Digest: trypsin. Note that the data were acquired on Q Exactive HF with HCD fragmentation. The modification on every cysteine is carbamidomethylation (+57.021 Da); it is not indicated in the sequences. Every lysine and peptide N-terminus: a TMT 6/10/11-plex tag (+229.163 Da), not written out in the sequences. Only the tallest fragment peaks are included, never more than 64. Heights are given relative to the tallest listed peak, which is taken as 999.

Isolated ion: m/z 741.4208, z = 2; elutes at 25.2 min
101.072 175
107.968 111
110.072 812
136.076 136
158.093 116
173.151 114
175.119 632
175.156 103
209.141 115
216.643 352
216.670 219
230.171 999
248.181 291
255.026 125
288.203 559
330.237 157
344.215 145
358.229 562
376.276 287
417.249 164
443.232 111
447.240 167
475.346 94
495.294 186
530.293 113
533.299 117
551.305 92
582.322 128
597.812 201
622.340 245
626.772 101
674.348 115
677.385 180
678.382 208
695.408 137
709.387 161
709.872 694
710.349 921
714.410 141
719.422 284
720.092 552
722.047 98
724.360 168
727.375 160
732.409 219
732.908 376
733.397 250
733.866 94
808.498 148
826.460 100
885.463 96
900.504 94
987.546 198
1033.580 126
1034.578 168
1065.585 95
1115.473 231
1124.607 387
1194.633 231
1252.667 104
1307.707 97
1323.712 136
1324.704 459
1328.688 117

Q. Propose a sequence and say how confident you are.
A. QHSLLQEELR
Chance of being right: 0.99

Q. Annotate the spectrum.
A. 175.12: y1 +R, 288.20: y2 +L, 417.25: y3 +E, 674.35: y5 +QE, 900.50: y7 +LL, 987.55: y8 +S, 1124.61: y9 +H, 358.23: b1 +Q, 495.29: b2 +H, 582.32: b3 +S, 695.41: b4 +L, 808.50: b5 +L, 1065.59: b7 +QE, 533.30: b7^2+, 1194.63: b8 +E, 597.81: b8^2+, 1307.71: b9 +L, 158.09: y1-17, 677.39: b4-18, 678.38: b4-17, 330.24: a1, 732.41: parent-18^2+, 732.91: parent-17^2+, 101.07: immonium Q, 110.07: immonium H, 230.17: tag ion